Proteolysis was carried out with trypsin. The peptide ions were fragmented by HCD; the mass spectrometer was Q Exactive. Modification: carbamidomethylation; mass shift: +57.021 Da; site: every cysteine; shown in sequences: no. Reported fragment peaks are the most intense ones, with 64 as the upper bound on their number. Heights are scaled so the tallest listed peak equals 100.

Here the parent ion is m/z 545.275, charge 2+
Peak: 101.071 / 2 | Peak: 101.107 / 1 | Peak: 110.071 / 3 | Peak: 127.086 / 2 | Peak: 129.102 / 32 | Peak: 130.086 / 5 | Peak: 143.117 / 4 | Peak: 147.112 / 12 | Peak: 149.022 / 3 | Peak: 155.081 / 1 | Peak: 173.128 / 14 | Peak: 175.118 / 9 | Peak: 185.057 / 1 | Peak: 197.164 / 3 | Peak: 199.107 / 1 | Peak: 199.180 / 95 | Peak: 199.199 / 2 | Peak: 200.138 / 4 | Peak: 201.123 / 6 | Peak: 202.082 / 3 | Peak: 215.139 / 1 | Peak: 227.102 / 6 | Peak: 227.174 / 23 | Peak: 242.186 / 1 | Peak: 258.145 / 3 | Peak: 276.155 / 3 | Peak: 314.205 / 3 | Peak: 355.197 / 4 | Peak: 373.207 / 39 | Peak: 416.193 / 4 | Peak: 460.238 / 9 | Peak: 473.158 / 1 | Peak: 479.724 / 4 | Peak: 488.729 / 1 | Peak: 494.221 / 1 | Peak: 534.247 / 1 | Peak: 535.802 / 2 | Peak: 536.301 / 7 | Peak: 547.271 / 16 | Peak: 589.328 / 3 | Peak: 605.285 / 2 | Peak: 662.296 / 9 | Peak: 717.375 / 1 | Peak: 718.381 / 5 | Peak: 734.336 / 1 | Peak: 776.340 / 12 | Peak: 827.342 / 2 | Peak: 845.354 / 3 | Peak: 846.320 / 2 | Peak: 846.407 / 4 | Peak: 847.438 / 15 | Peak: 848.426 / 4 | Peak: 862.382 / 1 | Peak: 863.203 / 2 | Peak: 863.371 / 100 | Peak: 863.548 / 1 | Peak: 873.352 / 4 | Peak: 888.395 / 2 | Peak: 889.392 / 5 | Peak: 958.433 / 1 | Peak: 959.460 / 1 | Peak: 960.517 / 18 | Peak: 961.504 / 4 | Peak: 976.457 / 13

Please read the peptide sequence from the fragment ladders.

The precursor ion (m/z 545.275, charge 2+) has a neutral mass of 1088.535 Da.

y series, C-terminal residue first, counted from water plus a proton (19.018):
y1 147.112: +128.094 = K
y2 276.155: +129.043 = E
y3 373.207: +97.052 = P
y4 460.238: +87.031 = S
y5 547.271: +87.033 = S
y6 662.296: +115.025 = D
y7 776.340: +114.044 = N
y8 863.371: +87.031 = S
y9 976.457: +113.086 = L/I
From: last y ion; to: whole peptide (MH+); difference: 113.09 = L/I

Reading from the N-terminal end, the b series starts at a proton (1.007):
b2 227.174: +226.167 = perhaps L/I + L/I
b3 314.205: +87.031 = S

With a calculated mass of 1088.535 Da, LLSNDSSPEK is the matched peptide. The mass differences alone cannot distinguish L from I.

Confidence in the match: 99%
Annotated peaks: imm K = 101.107 | y1-H2O = 129.102 | y1-NH3 = 130.086 | y1 = 147.112 | internal-LS-CO = 173.128 | internal-PE-CO = 199.107 | a2 = 199.180 | internal-LS = 201.123 | internal-SN = 202.082 | internal-PE = 227.102 | b2 = 227.174 | y2-H2O = 258.145 | y2 = 276.155 | b3 = 314.205 | y3-H2O = 355.197 | y3 = 373.207 | y4 = 460.238 | y9-H2O 2+ = 479.724 | y9 2+ = 488.729 | y5 = 547.271 | y6 = 662.296 | y7 = 776.340 | y8-H2O = 845.354 | y8 = 863.371 | y9 = 976.457